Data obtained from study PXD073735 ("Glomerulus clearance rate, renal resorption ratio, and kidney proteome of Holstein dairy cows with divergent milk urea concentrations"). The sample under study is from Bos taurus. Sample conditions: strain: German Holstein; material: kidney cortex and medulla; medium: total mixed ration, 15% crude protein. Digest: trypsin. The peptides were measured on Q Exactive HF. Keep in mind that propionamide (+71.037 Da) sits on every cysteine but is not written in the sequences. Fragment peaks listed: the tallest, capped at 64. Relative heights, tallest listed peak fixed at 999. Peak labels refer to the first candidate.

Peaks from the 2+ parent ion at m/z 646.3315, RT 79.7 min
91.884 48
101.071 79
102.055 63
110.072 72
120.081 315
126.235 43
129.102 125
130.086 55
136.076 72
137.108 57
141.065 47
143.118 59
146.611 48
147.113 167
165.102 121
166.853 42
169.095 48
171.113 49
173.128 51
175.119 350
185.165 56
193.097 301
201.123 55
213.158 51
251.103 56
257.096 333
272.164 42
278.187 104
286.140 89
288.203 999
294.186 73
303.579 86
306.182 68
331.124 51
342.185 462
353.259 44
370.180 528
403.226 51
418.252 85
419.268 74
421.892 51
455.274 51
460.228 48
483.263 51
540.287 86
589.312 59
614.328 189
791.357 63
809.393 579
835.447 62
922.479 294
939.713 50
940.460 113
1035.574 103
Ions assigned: [(175.119, "y1"), (288.203, "y2"), (403.226, "y3"), (589.312, "y4"), (809.393, "y6"), (922.479, "y7"), (1035.574, "y8"), (257.096, "b2"), (370.180, "b3"), (483.263, "b4"), (540.287, "b5"), (342.185, "a3"), (143.118, "int(LG-CO)"), (171.113, "int(LG)"), (136.076, "imm. Y")]
Possible peptides:
#1 (+27.99)-PMILGYWDIR (0.90)
Mods: formylation on the N-terminus
Error: +4.2 ppm
Backbone bonds with an ion: 8 of 9
Stretches of unproven order: P1-M2